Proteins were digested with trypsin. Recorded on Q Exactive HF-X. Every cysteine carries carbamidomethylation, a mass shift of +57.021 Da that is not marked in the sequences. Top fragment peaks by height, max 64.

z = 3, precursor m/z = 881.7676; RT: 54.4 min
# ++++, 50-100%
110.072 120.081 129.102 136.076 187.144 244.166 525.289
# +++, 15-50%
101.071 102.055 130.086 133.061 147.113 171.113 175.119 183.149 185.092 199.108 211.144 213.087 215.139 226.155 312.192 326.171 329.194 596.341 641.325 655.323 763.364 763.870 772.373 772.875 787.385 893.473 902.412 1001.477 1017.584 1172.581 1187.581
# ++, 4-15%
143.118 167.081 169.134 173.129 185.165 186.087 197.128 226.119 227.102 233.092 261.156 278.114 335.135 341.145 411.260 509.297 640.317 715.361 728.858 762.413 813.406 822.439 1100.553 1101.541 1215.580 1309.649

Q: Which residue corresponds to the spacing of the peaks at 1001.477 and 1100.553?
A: A residue mass of 99.068, that of valine (V), matches the observed gap of 99.076.

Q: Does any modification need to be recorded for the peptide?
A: Yes. To report: deamidation on N18.

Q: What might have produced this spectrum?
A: TILDDLRTEDHFSVVDFN(+0.98)HNVR
ID confidence: 98%

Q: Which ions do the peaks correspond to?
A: {"102.055": "imm E", "110.072": "imm H", "120.081": "imm F", "175.119": "y1", "187.144": "a2", "197.128": "b2-H2O", "215.139": "b2", "525.289": "y4", "640.317": "y5", "655.323": "b11++", "728.858": "b12++", "763.364": "b13-H2O++", "763.870": "b13-H2O++ isotope", "772.373": "b13++", "772.875": "b13++ isotope", "787.385": "y6", "902.412": "y7", "1001.477": "y8", "1100.553": "y9", "1172.581": "b10", "1187.581": "y10", "1309.649": "b11"}

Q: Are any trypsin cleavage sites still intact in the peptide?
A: The sequence shows 1: after R7.